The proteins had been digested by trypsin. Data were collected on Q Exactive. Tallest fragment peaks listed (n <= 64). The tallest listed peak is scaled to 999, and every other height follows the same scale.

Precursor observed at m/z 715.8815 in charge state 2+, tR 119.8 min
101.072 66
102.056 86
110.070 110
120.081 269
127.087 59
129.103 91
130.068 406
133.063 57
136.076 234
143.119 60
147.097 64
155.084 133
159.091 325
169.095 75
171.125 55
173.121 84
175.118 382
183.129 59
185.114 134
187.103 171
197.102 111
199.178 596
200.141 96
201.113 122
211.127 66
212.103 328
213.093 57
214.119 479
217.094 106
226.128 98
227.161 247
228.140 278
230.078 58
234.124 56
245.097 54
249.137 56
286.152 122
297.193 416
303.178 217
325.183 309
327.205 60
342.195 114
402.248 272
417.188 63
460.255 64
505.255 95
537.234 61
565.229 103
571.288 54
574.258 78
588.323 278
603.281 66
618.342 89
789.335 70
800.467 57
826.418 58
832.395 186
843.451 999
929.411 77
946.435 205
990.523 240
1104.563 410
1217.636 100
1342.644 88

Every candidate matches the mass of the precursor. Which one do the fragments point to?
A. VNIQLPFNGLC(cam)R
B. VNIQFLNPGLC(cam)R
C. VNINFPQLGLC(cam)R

The peptide is VNINFPQLGLC(cam)R (C).

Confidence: 99%
Annotated peaks: 843.451 y7; 214.119 b2; 1104.563 y9; 175.118 y1; 588.323 b5; 120.081 immonium F; 990.523 y8; 1217.636 y10; 505.255 y4; 618.342 y5; 101.072 immonium Q; 327.205 b3; 826.418 y7-17; 571.288 b5-17